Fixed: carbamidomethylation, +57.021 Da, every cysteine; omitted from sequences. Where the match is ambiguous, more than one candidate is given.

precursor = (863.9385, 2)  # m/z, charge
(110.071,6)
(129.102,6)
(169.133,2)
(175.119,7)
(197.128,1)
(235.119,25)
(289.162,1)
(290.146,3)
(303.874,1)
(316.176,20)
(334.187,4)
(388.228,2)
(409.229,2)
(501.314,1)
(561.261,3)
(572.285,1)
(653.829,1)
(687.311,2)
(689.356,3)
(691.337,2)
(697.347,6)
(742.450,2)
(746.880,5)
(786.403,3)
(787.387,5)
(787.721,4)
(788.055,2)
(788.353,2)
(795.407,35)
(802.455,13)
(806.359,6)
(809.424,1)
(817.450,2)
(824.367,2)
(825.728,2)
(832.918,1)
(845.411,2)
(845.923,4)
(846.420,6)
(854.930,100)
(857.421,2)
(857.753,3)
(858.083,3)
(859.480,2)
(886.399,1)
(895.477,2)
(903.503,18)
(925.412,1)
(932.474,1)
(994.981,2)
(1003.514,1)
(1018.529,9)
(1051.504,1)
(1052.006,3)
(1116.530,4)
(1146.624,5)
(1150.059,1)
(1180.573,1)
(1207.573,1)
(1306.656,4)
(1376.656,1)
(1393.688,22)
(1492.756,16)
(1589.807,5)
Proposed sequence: HPVSCKDTPGFIVNR (99%)
PTMs: only the fixed ones | Elemental formula: C75H119N23O22S | Mass error: +0.2 ppm | Share of listed intensity explained: 80% | Protein match: Hydroxyacyl-coenzyme A dehydrogenase, mitochondrial (HADH, Q16836) | Position in protein: 207-221 | Species: Homo sapiens
Assignments: imm H 110.071, PV-CO internal 169.133, y1+ 175.119, PV internal 197.128, b2+ 235.119, y2+ 289.162, b3-H2O+ 316.176, b3+ 334.187, y3+ 388.228, y4+ 501.314, PVSCK internal 572.285, y11++ 653.829, PVSCKD internal 687.311, b6-H2O+ 691.337, y12++ 697.347, y13++ 746.880, y14-H2O++ 786.403, y14++ 795.407, y7+ 802.455, b7-H2O+ 806.359, b7+ 824.367, parent-H2O++ 854.930, y8+ 903.503, b8+ 925.412, y9+ 1018.529, y10+ 1146.624, y11+ 1306.656, y12-NH3+ 1376.656, y12+ 1393.688, y13+ 1492.756, y14+ 1589.807

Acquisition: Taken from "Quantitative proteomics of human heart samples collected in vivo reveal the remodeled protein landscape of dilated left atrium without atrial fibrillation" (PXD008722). Sampled organism(s): Homo sapiens. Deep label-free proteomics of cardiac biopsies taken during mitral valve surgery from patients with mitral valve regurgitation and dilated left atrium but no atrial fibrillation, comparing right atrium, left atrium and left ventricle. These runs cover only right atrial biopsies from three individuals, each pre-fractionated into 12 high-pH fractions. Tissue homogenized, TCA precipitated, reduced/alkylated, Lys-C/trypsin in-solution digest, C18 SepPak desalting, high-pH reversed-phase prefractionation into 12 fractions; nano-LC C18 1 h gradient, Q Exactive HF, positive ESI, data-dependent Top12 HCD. Experimental condition: material: right atrium biopsy; clinical group: mitral valve regurgitation; fraction: 5. Enzymatic digestion was performed using trypsin. These are HCD spectra.